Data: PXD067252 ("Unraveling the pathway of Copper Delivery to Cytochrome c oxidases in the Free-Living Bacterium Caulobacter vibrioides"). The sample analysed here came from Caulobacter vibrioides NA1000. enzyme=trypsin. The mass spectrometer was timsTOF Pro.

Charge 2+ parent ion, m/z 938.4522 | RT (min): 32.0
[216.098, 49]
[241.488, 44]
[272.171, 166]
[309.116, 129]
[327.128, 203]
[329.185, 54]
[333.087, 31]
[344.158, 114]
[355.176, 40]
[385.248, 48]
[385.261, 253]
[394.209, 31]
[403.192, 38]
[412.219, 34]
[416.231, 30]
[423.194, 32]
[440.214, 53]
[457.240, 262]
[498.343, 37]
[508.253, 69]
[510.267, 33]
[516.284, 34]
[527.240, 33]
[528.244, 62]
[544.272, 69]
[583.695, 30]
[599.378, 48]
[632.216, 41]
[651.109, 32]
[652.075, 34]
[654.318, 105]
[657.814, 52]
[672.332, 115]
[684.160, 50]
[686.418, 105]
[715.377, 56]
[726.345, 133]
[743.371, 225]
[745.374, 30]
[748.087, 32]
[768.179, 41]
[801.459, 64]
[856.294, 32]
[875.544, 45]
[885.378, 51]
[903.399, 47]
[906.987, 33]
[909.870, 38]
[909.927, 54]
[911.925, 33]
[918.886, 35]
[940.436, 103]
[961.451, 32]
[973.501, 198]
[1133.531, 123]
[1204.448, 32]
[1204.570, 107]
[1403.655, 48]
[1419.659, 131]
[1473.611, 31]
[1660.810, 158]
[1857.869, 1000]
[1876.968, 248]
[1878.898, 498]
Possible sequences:
  QSQLSQAC[Carbamidomethyl]GDDSTLLPR - 0.99
PTMs: carbamidomethylation on C8
Formula: C75H126N24O30S
Monoisotopic mass: 1874.8792 Da
Mass error: +5.7 ppm
Share of listed intensity explained: 50%
Backbone bonds with an ion: 13 of 16
Order not shown by the fragments: Q1-S2, G9-D10, P16-R17
Ions assigned: 216.098: b2; 272.171: y2; 327.128: b3-NH3; 329.185: SQL internal; 333.087: C[Carbamidomethyl]GD internal; 344.158: b3; 385.261: y3; 440.214: b4-NH3; 457.240: b4; 498.343: y4; 516.284: a5; 527.240: b5-NH3; 544.272: b5; 599.378: y5; 654.318: b6-H2O; 657.814: y12-H2O²⁺; 672.332: b6; 686.418: y6; 715.377: a7; 726.345: b7-NH3; 743.371: b7; 801.459: y7; 885.378: b8-H2O; 903.399: b8; 973.501: y9; 1133.531: y10; 1204.570: y11; 1419.659: y13; 1473.611: b14-H2O; 1660.810: y15